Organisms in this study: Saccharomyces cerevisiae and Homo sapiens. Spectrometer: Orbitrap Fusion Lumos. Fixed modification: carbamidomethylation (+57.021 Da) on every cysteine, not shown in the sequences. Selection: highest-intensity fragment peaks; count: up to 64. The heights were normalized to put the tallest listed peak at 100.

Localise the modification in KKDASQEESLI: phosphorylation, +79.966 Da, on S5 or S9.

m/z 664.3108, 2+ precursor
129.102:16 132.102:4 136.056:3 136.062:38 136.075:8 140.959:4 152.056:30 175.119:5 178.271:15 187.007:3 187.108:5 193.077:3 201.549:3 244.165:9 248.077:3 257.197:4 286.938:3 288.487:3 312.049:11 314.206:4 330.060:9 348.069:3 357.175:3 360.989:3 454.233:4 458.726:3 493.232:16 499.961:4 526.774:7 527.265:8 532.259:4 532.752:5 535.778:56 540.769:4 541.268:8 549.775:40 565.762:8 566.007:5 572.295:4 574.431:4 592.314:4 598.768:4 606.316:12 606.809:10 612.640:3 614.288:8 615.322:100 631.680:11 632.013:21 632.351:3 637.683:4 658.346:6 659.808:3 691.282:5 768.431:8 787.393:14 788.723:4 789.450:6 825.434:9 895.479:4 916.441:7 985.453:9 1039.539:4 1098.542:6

The modification must be on S9, not on S5, to fit b8++ at 458.726, b6 at 658.346 and b8 at 916.441. Localized to S9: KKDASQEES[+79.9663]LI.

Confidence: 99%
Peak annotations: 615.32: parent-H3PO4++, 549.78: b10-H3PO4++, 493.23: b9-H3PO4++, 787.39: b7, 985.45: b9-H3PO4, 916.44: b8, 658.35: b6, 1098.54: b10-H3PO4, 132.10: y1, 314.21: y3-H3PO4, 598.77: b10++, 572.30: y5-H3PO4, 257.20: b2, 458.73: b8++